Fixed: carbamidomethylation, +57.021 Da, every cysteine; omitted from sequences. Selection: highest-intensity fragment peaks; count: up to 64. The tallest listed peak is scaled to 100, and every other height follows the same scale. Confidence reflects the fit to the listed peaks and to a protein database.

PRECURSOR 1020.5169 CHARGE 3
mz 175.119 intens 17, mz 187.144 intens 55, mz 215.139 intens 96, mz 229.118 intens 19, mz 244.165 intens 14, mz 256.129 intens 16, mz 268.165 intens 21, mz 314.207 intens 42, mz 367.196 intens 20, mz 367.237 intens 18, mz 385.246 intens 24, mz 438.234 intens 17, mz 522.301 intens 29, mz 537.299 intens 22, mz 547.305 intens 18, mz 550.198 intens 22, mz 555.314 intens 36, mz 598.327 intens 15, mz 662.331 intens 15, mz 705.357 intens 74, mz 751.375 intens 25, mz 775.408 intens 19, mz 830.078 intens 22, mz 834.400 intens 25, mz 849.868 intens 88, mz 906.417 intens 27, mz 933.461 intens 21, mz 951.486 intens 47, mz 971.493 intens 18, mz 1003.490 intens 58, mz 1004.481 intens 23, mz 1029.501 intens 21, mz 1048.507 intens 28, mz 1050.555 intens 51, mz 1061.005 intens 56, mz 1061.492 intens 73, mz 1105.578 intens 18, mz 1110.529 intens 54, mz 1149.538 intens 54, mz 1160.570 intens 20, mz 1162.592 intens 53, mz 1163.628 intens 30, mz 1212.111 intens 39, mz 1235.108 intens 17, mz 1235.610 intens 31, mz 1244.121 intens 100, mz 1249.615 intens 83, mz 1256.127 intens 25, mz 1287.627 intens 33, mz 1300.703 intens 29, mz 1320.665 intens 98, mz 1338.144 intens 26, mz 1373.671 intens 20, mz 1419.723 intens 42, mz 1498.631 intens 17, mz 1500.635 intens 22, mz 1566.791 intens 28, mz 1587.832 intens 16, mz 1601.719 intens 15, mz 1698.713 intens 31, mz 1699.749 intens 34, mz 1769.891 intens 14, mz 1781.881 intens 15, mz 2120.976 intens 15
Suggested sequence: TLVATSPAVVN[Deamidated]GM[Oxidation]TDEGVHIVTVNDYLAR
Posterior probability: 0.98
Mods: deamidation on N11 and oxidation on M13 | Molecular formula: C132H215N35O46S | Error: +0.2 ppm | Intensity explained: 46% | Bond coverage: 16 of 28 | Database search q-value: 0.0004 | Taxon: Aquifex aeolicus | Observed mass: 3058.529 Da | Order not shown by the fragments: T1-L2, P7-V9, G12-V18, T22-V23, Y26-A28
Ion assignments:
175.12: y_1
522.30: y_4
751.38: y_6
951.49: y_8
1050.56: y_9
1163.63: y_10
1300.70: y_11
1003.49: y_18++
2120.98: y_19
1061.01: y_19++
1110.53: y_20++
1244.12: y_23++
1287.63: y_24++
1338.14: y_25++
1373.67: y_26++
215.14: b_2
314.21: b_3
385.25: b_4
1212.11: b_24++
933.46: y_8-H2O
1235.11: y_23-H2O++
1235.61: y_23-NH3++
367.24: b_4-H2O
555.31: b_6-H2O
187.14: a_2
256.13: int SPA
268.17: int PAV

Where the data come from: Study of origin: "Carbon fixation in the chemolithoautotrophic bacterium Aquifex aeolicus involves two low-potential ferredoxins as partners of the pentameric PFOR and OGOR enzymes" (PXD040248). Organism of origin: Aquifex aeolicus. The sample: strain: VF5; material: cells; medium: SME mineral medium with thiosulfate under H2/CO2; time: late exponential phase; extract: total protein extract (5% SDS), S-Trap digestion. The protease here was trypsin. Measured on Q Exactive (HCD).